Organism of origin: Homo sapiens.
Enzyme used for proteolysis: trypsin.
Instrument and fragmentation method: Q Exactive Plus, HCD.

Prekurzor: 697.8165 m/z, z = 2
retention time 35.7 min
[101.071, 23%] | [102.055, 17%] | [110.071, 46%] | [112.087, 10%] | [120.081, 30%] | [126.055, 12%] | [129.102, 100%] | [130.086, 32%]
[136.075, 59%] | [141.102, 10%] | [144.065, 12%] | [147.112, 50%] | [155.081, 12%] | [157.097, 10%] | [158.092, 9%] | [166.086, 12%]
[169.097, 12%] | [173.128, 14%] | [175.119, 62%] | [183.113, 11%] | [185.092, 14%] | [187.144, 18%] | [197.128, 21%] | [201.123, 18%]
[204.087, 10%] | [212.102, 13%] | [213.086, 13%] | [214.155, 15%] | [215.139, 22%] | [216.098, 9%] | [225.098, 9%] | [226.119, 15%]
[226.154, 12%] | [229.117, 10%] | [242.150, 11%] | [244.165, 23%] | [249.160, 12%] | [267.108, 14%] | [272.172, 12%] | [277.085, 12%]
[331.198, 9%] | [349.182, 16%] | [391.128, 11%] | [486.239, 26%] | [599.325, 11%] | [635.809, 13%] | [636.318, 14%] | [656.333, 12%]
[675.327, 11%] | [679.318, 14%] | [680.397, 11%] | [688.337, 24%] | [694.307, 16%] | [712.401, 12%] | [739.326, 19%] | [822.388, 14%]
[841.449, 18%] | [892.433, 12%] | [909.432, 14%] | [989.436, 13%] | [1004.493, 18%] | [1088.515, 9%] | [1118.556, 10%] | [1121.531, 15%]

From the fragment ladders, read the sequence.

At charge 2+, a precursor m/z of 697.8165 gives a neutral mass of 1393.618 Da.

In the y series, reading runs from the C-terminus and begins at water plus a proton (19.018):
y1 175.119: +156.101 = R
y3 349.182: +174.063 = maybe S + S
y4 486.239: +137.057 = H
y5 599.325: +113.086 = L/I
y7 841.449: +242.124 = a gap that may be E + L/I, or K + N (this step gives no order)
y9 1118.556: +277.107 = a gap that may be N + Y (this step gives no order)
Interval from the last y ion to the full peptide (MH+): 276.07 = a gap that may be E + M(+15.99) (this step gives no order)

b series, read from the N-terminus, starting from a proton (1.007):
b2 277.085: +276.078 = a gap that may be E + M(+15.99) (this step gives no order)
b3 391.128: +114.043 = N

Joining the ladders at b 391.128 and y 841.449: 163.06 = Y

Together the steps give [276.078 Da]NY[242.124 Da]LH[174.063 Da]R, with each open stretch written as its mass. Any L could be I.

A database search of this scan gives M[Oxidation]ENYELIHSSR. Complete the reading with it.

276.078 Da is M[Oxidation]E, whose residues add up to 276.078.
242.124 Da is EL, whose residues add up to 242.127.
174.063 Da is SS, whose residues add up to 174.064.
Its calculated mass is 1393.630 Da, and the precursor gives 1393.618.

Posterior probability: 0.90
Fragment assignments: [(102.055, "Imm-E"), (110.071, "Imm-H"), (112.087, "Imm-R-NH3"), (136.075, "Imm-Y"), (158.092, "y1-NH3"), (175.119, "y1"), (213.086, "b2-CH4SO"), (277.085, "b2"), (349.182, "y3"), (391.128, "b3"), (486.239, "y4"), (599.325, "y5"), (841.449, "y7"), (1118.556, "y9")]